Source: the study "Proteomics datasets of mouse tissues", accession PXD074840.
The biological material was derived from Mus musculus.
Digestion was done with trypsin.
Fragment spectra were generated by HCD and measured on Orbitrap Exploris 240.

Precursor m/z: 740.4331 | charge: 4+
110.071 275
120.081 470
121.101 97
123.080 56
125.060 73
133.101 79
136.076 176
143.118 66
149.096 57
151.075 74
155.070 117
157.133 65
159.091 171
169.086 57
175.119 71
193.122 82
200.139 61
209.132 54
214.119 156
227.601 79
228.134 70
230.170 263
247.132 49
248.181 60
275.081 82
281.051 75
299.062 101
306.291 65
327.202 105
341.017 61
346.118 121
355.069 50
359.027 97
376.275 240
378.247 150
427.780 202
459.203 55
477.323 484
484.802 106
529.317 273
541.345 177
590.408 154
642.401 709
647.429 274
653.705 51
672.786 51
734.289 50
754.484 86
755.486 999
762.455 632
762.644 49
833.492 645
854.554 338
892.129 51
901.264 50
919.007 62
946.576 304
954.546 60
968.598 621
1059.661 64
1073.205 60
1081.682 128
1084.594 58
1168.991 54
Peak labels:
755.49 → b5
642.40 → b4
833.49 → y6
762.46 → y5
968.60 → b7
477.32 → y2
120.08 → immonium F
854.55 → b6
946.58 → y7
647.43 → y4
529.32 → b3
230.17 → tag ion
376.28 → y1
214.12 → internal VN
590.41 → y3
1081.68 → b8
346.12 → internal NC(cam)A
327.20 → internal LVN
275.08 → internal NC(cam)
228.13 → internal NI
1059.66 → y8
200.14 → internal NI-CO
459.20 → internal NC(cam)AI
Match: (tmt)-VEAILVNIFGGIVNC(cam)AIIAN(deam)GITK(tmt), 99%
Elemental formula: C129[13C]8H230N30[15N]2O37S
Monoisotopic mass: 2957.7029 Da
Precursor error: +0.1 ppm
Explained intensity: 67%
Backbone bonds with an ion: 14 of 23
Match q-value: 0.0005
From protein: Succinate--CoA ligase [GDP-forming] subunit beta, mitochondrial (Suclg2, Q9Z2I8)
Taxon: Mus musculus
Neutral mass: 2957.703 Da